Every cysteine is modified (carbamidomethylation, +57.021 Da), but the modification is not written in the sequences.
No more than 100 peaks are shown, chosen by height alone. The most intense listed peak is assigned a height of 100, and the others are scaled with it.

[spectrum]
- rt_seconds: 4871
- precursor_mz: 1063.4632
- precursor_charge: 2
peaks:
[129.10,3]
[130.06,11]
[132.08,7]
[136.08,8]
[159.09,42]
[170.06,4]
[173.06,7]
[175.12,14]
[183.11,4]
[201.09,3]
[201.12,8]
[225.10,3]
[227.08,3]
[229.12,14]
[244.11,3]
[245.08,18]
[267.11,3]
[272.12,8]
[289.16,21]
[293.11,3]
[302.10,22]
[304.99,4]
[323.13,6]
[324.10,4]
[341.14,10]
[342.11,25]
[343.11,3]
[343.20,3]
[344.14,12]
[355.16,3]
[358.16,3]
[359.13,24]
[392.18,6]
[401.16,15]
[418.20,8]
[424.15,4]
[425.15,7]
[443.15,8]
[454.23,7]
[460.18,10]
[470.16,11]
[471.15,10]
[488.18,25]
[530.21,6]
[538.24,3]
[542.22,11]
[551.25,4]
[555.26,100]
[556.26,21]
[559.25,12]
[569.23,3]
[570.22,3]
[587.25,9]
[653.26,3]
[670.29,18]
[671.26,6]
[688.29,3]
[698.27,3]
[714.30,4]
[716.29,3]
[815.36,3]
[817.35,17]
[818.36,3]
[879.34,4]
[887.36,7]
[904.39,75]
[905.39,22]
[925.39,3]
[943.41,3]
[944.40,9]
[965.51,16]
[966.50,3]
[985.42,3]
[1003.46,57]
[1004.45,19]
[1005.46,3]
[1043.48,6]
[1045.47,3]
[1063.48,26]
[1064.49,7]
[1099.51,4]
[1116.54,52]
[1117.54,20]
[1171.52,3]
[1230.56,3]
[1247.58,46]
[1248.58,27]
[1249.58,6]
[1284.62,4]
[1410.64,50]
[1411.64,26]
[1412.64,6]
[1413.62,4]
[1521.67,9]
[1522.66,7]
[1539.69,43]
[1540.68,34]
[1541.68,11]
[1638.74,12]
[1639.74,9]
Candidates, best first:
* WGDEVEYMLVSFDHENR (high)
Calculated mass: 2124.9211 Da
Mass error: -4.4 ppm
Explained intensity: 79%
Bonds covered: 15 of 16
From protein: Glutamate--cysteine ligase catalytic subunit (Gclc, P97494)
Measured neutral mass: 2124.912 Da
Residues whose order the peaks leave open: W1-G2
Peak identities: 136.08 = immonium Y, 159.09 = immonium W, 173.06 = internal-GD, 175.12 = y(1)+, 201.12 = internal-EV-CO, 229.12 = internal-EV, 244.11 = b(2)+, 245.08 = internal-DE, 289.16 = y(2)+, 293.11 = internal-EY, 302.10 = internal-GDE, 344.14 = internal-DEV, 358.16 = internal-EVE, 359.13 = b(3)+, 392.18 = internal-VEY, 401.16 = internal-GDEV, 418.20 = y(3)+, 424.15 = internal-EYM, 460.18 = a(4)+, 470.16 = b(4)-H2O+, 488.18 = b(4)+, 538.24 = y(4)-NH3+, 555.26 = y(4)+, 556.26 = y(4)+ 13C, 559.25 = a(5)+, 569.23 = b(5)-H2O+, 587.25 = b(5)+, 653.26 = y(5)-NH3+, 670.29 = y(5)+, 688.29 = a(6)+, 698.27 = b(6)-H2O+, 716.29 = b(6)+, 817.35 = y(6)+, 818.36 = y(6)+ 13C, 879.34 = b(7)+, 887.36 = y(7)-NH3+, 904.39 = y(7)+, 905.39 = y(7)+ 13C, 1003.46 = y(8)+, 1004.45 = y(8)+ 13C, 1005.46 = y(8)+ 13C2, 1099.51 = y(9)-NH3+, 1116.54 = y(9)+, 1117.54 = y(9)+ 13C, 1230.56 = y(10)-NH3+, 1247.58 = y(10)+, 1248.58 = y(10)+ 13C, 1249.58 = y(10)+ 13C2, 1410.64 = y(11)+, 1411.64 = y(11)+ 13C, 1412.64 = y(11)+ 13C2, 1521.67 = y(12)-H2O+, 1522.66 = y(12)-H2O+ 13C, 1539.69 = y(12)+, 1540.68 = y(12)+ 13C, 1541.68 = y(12)+ 13C2, 1638.74 = y(13)+, 1639.74 = y(13)+ 13C
Apparently also in the isolation window: EAASILQELQVETYGSMEK (2+, m/z 1063.52): 201.09 = b(2)+, 272.12 = b(3)+, 551.25 = y(5)+, 815.36 = y(7)+, 944.40 = y(8)+, 1171.52 = y(10)+

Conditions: In terms of species, the sample is from Mus musculus. Protein digestion was performed with trypsin. The instrument was Q Exactive HF, and the fragmentation method was HCD.